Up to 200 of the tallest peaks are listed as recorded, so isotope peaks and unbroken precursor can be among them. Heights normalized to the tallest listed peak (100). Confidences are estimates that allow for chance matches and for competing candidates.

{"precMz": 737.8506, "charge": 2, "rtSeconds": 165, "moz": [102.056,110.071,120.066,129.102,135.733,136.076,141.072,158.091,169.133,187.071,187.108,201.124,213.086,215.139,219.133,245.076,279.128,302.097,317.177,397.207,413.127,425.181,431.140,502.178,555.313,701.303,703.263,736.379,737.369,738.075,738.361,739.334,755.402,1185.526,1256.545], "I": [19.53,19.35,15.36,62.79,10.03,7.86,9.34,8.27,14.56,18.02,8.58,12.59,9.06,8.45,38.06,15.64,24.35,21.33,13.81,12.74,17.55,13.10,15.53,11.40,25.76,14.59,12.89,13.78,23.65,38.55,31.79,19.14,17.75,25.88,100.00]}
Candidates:
  KTEPVAEEGEDAVT - very likely
Calculated monoisotopic mass: 1473.6835 Da; Error: +2.1 ppm; Cleavages seen: 5 of 13; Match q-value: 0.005; Precursor neutral mass: 1473.687 Da; Residues the ladder does not order: K1-V5, A6-E7, E8-D11
Peaks accounted for: 102.056 y1-H2O; 120.066 y1; 187.071 internal EG; 201.124 y2-H2O; 219.133 y2; 245.076 internal ED; 302.097 internal GED; 397.207 internal EPVA; 431.140 internal EGED; 555.313 b5; 755.402 b7; 1185.526 b11; 1256.545 b12

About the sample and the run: Sample organism: Mus musculus. Conditions of this sample: extract: 80% acetonitrile supernatant, HLB solid phase extraction, reduced and alkylated peptides. These peptides were analyzed without prior protease digestion. Instrument: Q Exactive.